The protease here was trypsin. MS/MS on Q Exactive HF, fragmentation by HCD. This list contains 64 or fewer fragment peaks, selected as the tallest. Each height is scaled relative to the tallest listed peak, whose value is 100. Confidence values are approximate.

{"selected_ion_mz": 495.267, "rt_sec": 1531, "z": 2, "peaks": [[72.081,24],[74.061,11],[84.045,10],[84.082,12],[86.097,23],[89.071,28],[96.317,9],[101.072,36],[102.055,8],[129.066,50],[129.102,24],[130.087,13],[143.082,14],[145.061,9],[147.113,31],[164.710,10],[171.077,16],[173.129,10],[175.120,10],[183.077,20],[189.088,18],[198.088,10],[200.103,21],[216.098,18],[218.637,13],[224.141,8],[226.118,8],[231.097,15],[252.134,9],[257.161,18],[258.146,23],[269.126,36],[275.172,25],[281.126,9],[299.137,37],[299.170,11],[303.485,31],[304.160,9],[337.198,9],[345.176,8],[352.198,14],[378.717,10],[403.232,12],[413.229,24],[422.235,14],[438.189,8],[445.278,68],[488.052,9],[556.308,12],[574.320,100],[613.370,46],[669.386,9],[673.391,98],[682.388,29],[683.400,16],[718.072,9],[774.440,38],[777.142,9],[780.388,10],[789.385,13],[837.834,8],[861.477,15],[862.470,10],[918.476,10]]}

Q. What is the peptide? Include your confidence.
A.
1. AGSTVEGIQK (0.99)

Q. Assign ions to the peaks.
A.
y1: 147.113
y2: 275.172
y4: 445.278
y5: 574.320
y6: 673.391
y6++: 337.198
y7: 774.440
y8: 861.477
b2: 129.066
b3: 216.098
y1-H2O: 129.102
y1-NH3: 130.087
y2-H2O: 257.161
y2-NH3: 258.146
y5-H2O: 556.308
y7-H2O++: 378.717
y8-H2O++: 422.235
b3-H2O: 198.088
b4-H2O: 299.137
a2: 101.072
GS internal: 145.061
ST-H2O internal: 171.077
ST internal: 189.088
GIQ internal: 299.170
GSTV internal: 345.176
immonium V: 72.081
immonium T: 74.061
immonium E-H2O: 84.045
immonium K-NH3: 84.082
immonium L/I: 86.097
immonium E: 102.055